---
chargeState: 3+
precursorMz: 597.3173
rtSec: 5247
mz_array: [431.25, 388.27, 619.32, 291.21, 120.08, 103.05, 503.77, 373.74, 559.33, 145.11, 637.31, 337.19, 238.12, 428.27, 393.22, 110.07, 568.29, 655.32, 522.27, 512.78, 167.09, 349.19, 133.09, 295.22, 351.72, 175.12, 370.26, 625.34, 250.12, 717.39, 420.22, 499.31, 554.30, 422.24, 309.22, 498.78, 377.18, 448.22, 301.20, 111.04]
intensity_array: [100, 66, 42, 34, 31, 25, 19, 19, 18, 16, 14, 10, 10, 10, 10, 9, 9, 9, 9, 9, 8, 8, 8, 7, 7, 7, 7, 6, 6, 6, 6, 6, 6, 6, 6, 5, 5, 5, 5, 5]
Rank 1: [+144.1021]-SK[+144.1021]IEDYFPEFAR
Reliability: firm, 99%
Mods: an iTRAQ 4-plex tag on the N-terminus and an iTRAQ 4-plex tag on K2
Molecular formula: C78[13C]6H124N18[15N]2O23
Calculated mass: 1788.9290 Da
Explained intensity: 46%
Bond coverage: 8 of 11
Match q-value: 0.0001
Protein match: Guanine nucleotide-binding protein G(s) subunit alpha isoforms short (GNAS, P63092)
Position in protein: 306-317
Species: Homo sapiens
Peak assignments: 431.25 -> b5++ | 619.32 -> y5 | 120.08 -> immonium F | 503.77 -> b6-H2O++ | 373.74 -> b4++ | 145.11 -> tag ion | 393.22 -> y3 | 522.27 -> y4 | 512.78 -> b6++ | 175.12 -> y1 | 422.24 -> b5-H2O++ | 309.22 -> b3++

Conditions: Sample organism: Homo sapiens. The peptides come from proteins digested with trypsin. Acquisition details: instrument LTQ Orbitrap, fragmentation HCD.